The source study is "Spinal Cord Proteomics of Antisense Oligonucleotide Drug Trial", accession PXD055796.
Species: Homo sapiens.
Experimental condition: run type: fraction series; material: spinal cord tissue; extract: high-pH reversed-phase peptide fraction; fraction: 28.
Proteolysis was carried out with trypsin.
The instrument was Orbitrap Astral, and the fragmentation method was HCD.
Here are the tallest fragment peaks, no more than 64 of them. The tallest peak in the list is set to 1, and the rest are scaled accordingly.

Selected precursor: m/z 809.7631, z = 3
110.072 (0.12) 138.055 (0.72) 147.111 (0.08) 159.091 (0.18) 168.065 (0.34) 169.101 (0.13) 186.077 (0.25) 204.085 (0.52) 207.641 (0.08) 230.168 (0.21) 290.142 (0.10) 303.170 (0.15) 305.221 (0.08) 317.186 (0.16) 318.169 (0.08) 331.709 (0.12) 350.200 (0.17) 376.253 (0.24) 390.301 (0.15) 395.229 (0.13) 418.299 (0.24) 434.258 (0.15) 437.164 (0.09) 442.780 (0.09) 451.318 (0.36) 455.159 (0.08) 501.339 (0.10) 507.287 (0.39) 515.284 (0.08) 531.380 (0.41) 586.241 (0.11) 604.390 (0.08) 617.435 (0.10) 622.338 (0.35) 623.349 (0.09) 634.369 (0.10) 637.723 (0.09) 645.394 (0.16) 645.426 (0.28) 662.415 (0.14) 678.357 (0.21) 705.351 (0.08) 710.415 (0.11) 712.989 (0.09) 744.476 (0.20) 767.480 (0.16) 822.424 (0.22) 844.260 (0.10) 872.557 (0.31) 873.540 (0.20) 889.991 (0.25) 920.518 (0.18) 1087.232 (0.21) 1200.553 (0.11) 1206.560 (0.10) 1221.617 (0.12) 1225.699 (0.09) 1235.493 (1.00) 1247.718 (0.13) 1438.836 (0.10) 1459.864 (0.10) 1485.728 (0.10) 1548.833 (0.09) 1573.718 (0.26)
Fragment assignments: no assignments
Hits: unassigned
Observed mass: 2426.267 Da